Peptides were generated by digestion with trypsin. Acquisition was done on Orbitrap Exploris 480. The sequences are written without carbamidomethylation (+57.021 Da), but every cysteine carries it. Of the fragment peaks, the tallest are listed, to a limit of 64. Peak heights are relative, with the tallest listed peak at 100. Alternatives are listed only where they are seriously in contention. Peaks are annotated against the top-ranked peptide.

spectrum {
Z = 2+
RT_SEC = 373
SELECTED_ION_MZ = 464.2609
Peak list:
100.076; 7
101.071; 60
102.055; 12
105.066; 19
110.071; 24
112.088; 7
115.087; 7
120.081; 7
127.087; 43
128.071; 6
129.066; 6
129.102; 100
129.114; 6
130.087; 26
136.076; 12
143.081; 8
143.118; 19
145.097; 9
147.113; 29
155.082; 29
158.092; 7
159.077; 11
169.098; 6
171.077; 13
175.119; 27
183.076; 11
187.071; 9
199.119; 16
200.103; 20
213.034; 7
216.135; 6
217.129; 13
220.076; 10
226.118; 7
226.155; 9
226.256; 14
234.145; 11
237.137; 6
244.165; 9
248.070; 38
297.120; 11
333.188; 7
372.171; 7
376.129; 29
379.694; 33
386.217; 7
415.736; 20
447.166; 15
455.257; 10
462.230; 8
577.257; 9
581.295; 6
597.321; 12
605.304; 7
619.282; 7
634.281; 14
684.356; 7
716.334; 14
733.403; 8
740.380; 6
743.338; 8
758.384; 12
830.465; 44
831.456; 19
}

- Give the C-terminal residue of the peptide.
  Lysine, symbol K.

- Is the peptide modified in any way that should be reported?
  None.

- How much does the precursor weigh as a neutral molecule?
  Mass (neutral) 926.507 Da, computed as (m/z − 1.00728) × 2.

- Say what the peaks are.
  147.113 (y1), 234.145 (y2), 830.465 (y7), 415.736 (y7++), 581.295 (b5), 129.102 (y1-H2O), 130.087 (y1-NH3), 216.135 (y2-H2O), 455.257 (prec-H2O++), 102.055 (immonium E)

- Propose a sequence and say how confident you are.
  #1 PPKEELSK	0.99

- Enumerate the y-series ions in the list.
  y1, y2 and y7.